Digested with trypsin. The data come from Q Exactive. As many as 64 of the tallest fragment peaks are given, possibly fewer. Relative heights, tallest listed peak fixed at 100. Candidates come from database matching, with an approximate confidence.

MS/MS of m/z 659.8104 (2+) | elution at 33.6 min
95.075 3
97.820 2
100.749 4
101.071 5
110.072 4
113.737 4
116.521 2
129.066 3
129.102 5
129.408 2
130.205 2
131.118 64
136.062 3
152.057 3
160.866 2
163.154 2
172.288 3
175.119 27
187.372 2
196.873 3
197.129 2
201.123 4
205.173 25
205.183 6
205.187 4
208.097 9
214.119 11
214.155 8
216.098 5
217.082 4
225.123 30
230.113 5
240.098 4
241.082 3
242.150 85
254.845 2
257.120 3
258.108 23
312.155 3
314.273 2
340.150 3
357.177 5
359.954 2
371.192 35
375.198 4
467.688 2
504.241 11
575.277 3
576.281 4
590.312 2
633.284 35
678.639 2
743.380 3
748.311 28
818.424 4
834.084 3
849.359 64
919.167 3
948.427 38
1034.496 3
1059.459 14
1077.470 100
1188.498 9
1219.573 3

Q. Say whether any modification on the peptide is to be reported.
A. No, nothing to report.

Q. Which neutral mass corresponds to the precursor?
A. By the relation M = (m/z − 1.00728) × 2, M is 1317.606 Da.

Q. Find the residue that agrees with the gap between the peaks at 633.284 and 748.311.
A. They sit 115.027 apart, and that matches aspartate (D) (residue mass 115.027).

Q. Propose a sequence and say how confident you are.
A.
1) IQEVTDEEAER 0.99

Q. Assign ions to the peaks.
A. 1077.470 y9; 242.150 b2; 849.359 y7; 948.427 y8; 371.192 b3; 633.284 y5; 225.123 b2-NH3; 748.311 y6; 175.119 y1; 258.108 int(QE); 1059.459 y9-H2O; 504.241 y4; 1188.498 y10-NH3; 214.155 a2; 101.071 imm(Q); 230.113 int(QE-CO); 357.177 int(QEV); 240.098 int(QE-H2O); 217.082 int(TD); 375.198 y3; 201.123 int(VT)

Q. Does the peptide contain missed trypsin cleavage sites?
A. The peptide contains none.

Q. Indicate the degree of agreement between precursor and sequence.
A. With a calculated m/z of 659.8097, the error comes to +1.1 ppm.

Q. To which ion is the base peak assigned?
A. m/z 1077.470 is identified as y9, representing the last 9 residues (EVTDEEAER), charge 1+.